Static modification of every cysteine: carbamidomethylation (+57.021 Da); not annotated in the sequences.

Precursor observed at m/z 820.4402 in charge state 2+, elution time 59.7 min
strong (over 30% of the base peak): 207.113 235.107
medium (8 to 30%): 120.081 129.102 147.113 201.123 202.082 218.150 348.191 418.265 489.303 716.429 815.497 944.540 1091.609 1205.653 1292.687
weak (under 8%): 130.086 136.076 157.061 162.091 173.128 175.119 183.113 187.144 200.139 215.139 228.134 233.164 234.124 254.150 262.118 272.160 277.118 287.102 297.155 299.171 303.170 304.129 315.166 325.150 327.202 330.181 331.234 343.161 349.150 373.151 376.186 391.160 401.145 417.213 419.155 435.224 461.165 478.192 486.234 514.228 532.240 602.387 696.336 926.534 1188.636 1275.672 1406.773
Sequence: SFLSNFEVNLASLAK (confidence 99%)
Modified residues: none
Theoretical neutral mass: 1638.8617 Da
Precursor mass error: +2.5 ppm
Explained intensity: 87%
Bonds covered: 13 of 14
Protein's organism: Aliivibrio salmonicida
Order not fixed by the main ion series: S1-F2
Peak assignments: 207.113 (a2), 235.107 (b2), 120.081 (imm(F)), 944.540 (y9), 418.265 (y4), 716.429 (y7), 815.497 (y8), 489.303 (y5), 348.191 (b3), 1091.609 (y10), 218.150 (y2), 1292.687 (y12), 201.123 (y2-NH3), 202.082 (internal SN), 129.102 (y1-H2O), 147.113 (y1), 1205.653 (y11), 331.234 (y3), 602.387 (y6), 277.118 (internal FE), 417.213 (b4-H2O), 349.150 (internal SNF), 130.086 (y1-NH3), 200.139 (y2-H2O), 228.134 (internal NL), 391.160 (internal NFE), 262.118 (internal NF), 330.181 (b3-H2O), 315.166 (internal LSN), 299.171 (internal NLA), 272.160 (internal LAS), 435.224 (b4), 234.124 (internal NF-CO), 532.240 (b5-NH3), 254.150 (internal LAS-H2O), 297.155 (internal LSN-H2O), 325.150 (internal EVN-H2O), 926.534 (y9-H2O), 343.161 (internal EVN), 376.186 (internal FEV), 478.192 (internal SNFE), 696.336 (b6), 373.151 (internal NFE-H2O), 327.202 (internal VNL)

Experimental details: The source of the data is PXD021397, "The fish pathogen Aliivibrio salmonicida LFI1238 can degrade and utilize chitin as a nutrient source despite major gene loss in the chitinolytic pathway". The sample is from Aliivibrio salmonicida LFI1238. Conditions of this sample: strain: LFI1238; medium: minimal medium with 1% beta-chitin as sole carbon source; time: mid-exponential phase. Digestion of the proteins employed trypsin. The instrument was Q Exactive, and the fragmentation method was HCD.